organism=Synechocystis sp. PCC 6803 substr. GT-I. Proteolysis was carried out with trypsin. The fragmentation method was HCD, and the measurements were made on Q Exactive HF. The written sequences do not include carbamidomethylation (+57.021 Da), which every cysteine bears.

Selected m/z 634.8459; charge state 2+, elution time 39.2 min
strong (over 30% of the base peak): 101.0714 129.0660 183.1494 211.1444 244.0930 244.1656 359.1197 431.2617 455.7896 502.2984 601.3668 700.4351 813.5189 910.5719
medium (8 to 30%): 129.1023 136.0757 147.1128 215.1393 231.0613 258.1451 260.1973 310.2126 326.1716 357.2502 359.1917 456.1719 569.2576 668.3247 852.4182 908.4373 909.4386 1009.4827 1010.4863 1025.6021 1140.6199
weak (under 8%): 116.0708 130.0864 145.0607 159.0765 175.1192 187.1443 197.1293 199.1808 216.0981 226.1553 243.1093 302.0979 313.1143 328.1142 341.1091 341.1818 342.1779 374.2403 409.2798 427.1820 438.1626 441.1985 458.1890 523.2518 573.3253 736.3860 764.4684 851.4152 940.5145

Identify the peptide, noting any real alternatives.
GADDPIVVAGNIK - confident, 99%

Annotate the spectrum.
101.0714 = a2; 129.0660 = b2; 129.1023 = y1-H2O; 130.0864 = y1-NH3; 147.1128 = y1; 183.1494 = int PI-CO; 211.1444 = int PI; 216.0981 = a3; 231.0613 = int DD; 243.1093 = int AGN; 244.0930 = b3; 260.1973 = y2; 302.0979 = int ADD; 310.2126 = int PIV; 326.1716 = int DPI; 328.1142 = int DDP; 341.1091 = b4-H2O; 342.1779 = int VAGN; 359.1197 = b4; 374.2403 = y3; 409.2798 = int PIVV; 431.2617 = y4; 438.1626 = b5-H2O; 441.1985 = int DDPI; 455.7896 = y9++; 456.1719 = b5; 502.2984 = y5; 569.2576 = b6; 601.3668 = y6; 668.3247 = b7; 700.4351 = y7; 813.5189 = y8; 910.5719 = y9; 1025.6021 = y10; 1140.6199 = y11

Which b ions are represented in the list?
b2, b3, b4, b5, b6 and b7.

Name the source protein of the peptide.
Uncharacterized protein sll1783 (sll1783, P73602), residues 45 to 57.

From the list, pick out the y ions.
y1, y2, y3, y4, y5, y6, y7, y8, y9, y10 and y11.